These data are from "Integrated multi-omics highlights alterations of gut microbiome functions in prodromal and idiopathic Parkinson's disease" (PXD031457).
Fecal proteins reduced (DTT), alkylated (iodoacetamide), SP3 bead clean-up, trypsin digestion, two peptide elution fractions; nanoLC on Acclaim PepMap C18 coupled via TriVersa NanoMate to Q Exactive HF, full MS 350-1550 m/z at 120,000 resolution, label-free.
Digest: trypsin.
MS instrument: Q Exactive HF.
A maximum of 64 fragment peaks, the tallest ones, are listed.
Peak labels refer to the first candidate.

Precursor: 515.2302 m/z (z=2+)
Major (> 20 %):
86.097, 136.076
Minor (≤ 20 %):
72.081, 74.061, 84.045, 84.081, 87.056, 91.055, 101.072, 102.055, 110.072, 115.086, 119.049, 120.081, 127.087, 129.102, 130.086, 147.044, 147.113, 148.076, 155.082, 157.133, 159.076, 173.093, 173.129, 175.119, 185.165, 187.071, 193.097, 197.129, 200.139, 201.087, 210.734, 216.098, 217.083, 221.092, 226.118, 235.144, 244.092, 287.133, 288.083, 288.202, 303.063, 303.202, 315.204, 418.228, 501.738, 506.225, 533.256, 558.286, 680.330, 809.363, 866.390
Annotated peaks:
mz,ion
72.081,imm. V
84.045,imm. E-H2O
84.081,imm. K-NH3
102.055,imm. E
120.081,imm. F
129.102,y1-H2O
130.086,y1-NH3
136.076,imm. Y
147.113,y1
159.076,internal GE-CO
187.071,internal GE
193.097,a2
221.092,b2
288.083,internal DDG
303.202,y3
418.228,y4
506.225,p-H2O^2
533.256,y5
680.330,y6
809.363,y7
866.390,y8
Match: YGEFDDGVK - 0.99
Elemental formula: C46H64N10O17
Calculated monoisotopic mass: 1028.4451 Da
Precursor error: +0.7 ppm
Share of listed intensity explained: 70%
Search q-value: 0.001
Stretches of unproven order: G7-V8